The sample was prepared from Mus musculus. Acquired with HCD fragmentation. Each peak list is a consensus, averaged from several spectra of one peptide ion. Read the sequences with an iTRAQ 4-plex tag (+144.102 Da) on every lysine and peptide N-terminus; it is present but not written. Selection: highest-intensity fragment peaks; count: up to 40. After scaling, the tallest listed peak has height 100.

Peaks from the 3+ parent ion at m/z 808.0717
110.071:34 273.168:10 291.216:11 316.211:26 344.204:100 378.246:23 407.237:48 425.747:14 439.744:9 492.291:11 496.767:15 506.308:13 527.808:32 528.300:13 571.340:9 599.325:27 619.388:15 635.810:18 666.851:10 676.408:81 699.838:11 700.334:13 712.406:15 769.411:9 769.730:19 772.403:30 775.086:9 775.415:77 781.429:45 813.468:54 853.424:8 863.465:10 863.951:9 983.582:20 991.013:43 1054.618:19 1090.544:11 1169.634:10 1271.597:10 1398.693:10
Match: AGAPSALS(ph)PNYDAGLHGLQSK
ID confidence: 99%
Close rivals: none found
Modified residues: phosphorylation on S8
Intensity explained: 82%
What each peak is: 344.204 = b3, 676.408 = y5, 775.415 = p-H3PO4^3+, 813.468 = y6, 407.237 = y6^2+, 781.429 = b8-H3PO4, 991.013 = y18-H3PO4^2+, 110.071 = imm. H, 527.808 = y9^2+, 772.403 = y13^2+, 599.325 = b6, 316.211 = a3, 378.246 = y2, 983.582 = y8, 1054.618 = y9, 712.406 = b7, 619.388 = y4, 506.308 = y3, 291.216 = y1, 492.291 = y8^2+, 666.851 = y11^2+, 1398.693 = b14-H3PO4, 273.168 = b2, 863.465 = y15-H3PO4^2+, 1169.634 = y10, 853.424 = b17-H3PO4^2+